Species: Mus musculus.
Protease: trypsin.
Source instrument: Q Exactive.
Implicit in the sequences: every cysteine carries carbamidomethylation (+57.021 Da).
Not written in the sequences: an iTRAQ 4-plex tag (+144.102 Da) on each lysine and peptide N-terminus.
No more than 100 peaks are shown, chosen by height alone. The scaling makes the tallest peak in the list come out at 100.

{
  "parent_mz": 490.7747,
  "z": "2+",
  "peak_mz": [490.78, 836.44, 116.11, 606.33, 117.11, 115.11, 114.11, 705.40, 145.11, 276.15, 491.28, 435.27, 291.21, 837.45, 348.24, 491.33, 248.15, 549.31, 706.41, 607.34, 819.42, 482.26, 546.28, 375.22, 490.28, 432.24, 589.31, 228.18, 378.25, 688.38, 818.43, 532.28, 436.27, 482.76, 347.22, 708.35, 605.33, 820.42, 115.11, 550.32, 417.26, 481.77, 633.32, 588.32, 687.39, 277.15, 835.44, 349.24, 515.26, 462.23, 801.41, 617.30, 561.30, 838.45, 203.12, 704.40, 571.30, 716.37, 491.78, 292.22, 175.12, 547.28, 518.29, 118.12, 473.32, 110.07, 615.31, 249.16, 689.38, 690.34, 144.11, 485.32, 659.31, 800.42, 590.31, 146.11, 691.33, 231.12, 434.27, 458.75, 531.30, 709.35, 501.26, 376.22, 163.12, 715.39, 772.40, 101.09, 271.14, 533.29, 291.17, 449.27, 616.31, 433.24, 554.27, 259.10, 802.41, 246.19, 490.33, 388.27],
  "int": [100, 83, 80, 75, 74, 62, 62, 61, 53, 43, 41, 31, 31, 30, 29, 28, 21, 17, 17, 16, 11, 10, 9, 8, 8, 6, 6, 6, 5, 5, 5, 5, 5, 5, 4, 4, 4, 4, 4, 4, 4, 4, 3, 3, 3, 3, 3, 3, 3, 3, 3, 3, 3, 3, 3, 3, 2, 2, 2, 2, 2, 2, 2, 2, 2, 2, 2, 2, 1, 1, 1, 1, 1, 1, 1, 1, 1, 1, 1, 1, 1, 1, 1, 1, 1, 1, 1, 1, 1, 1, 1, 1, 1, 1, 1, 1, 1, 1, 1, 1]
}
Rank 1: MVGNSGK
Posterior probability: 99%
Could also be: none close
Mods: only the fixed ones
Chemical formula: C35[13C]6H73N11[15N]2O12S
Calculated mass: 979.5364 Da
Mass error: -1.6 ppm
Bonds covered: 6 of 6
From protein: Protein-L-isoaspartate(D-aspartate) O-methyltransferase (Pcmt1, P23506)
Residues: 99-105
Taxon: Mus musculus
Order taken from the database: none
Fragment ions: reporter (114.11), reporter (115.11), reporter (115.11), reporter (116.11), reporter (117.11), reporter isotope (118.12), cleaved tag (145.11), cleaved tag isotope (146.11), a1 (248.15), a1 isotope (249.16), int. GNS (259.10), int. VGN (271.14), b1 (276.15), b1 isotope (277.15), y1 (291.21), y1 isotope (292.22), a2 (347.22), y2 (348.24), y2 isotope (349.24), b2 (375.22), b2 isotope (376.22), y3-H2O (417.26), b3 (432.24), y3 (435.27), y3 isotope (436.27), precursor-H2O++ (481.77), precursor-NH3++ (482.26), precursor-NH3++ isotope (482.76), precursor++ (490.78), precursor++ isotope (491.28), precursor++ 2nd isotope (491.78), a4 (518.29), y4-H2O (531.30), y4-NH3 (532.28), y4-NH3 isotope (533.29), b4 (546.28), b4 isotope (547.28), y4 (549.31), y4 isotope (550.32), y5-H2O (588.32), y5-NH3 (589.31), y5-NH3 isotope (590.31), y5 (606.33), y5 isotope (607.34), b5-H2O (615.31), b5-H2O isotope (616.31), b5 (633.32), y6-H2O (687.39), y6-NH3 (688.38), y6-NH3 isotope (689.38), b6 (690.34), y6 (705.40), y6 isotope (706.41)